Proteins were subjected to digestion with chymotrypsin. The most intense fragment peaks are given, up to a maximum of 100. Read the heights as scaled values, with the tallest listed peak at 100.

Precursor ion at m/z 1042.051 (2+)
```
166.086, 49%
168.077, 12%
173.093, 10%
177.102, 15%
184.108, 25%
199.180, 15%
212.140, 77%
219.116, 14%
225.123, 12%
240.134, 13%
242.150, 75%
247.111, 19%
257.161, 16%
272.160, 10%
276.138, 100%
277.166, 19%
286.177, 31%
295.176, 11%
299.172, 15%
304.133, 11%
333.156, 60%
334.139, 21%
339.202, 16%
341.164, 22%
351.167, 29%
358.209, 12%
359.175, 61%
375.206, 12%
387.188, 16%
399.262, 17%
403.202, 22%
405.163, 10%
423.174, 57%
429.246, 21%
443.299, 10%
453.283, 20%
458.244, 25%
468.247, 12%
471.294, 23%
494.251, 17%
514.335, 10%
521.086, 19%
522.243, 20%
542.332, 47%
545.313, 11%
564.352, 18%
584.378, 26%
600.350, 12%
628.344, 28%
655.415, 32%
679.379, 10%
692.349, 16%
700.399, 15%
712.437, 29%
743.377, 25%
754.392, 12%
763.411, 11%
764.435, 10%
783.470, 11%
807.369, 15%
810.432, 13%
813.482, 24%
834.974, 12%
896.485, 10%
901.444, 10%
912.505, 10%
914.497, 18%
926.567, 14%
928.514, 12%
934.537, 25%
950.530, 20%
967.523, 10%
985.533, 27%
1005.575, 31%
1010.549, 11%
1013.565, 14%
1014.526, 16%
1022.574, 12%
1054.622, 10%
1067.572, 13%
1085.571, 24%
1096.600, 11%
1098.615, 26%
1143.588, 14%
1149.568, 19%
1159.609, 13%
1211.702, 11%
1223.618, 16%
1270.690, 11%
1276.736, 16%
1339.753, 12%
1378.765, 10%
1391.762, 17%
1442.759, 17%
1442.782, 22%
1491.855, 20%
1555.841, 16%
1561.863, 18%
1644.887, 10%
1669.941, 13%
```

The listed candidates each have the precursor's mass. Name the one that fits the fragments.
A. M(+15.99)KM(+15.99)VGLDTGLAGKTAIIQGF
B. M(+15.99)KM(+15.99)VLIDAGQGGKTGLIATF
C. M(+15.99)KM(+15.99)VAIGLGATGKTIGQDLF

A, that is, M(+15.99)KM(+15.99)VGLDTGLAGKTAIIQGF. Counting the matched b and y ions gives 14 for A, 5 for B and 7 for C.

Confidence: 99%
Matched peaks:
- b(2), 276.138
- b(2)-CH4SO, 212.140
- internal-GLA, 242.150
- b(3)-CH4SO, 359.175
- y(3)-H2O, 333.156
- b(3), 423.174
- y(1), 166.086
- y(10), 1005.575
- internal-TAI, 286.177
- y(3), 351.167
- b(7)-CH4SO, 743.377
- b(4)-CH4SO, 458.244
- y(9), 934.537
- b(11)-CH4SO, 1085.571
- y(3)-NH3, 334.139
- b(4), 522.243
- b(11), 1149.568
- y(16), 1561.863
- a(4), 494.251
- y(14), 1391.762
- internal-TAII, 399.262
- internal-GLDT, 387.188
- internal-AGK, 257.161
- y(13), 1276.736
- b(6), 692.349
- b(10)-CH4SO, 1014.526
- b(7), 807.369
- internal-IQG, 299.172
- b(16) 2+, 810.432
- internal-AGKT, 358.209
- internal-KM(+15.99)V, 375.206
- internal-M(+15.99)VG, 304.133
- b(13)-CH4SO, 1270.690
- b(9)-CH4SO, 901.444
- internal-TGL, 272.160
- b(3)-H2O, 405.163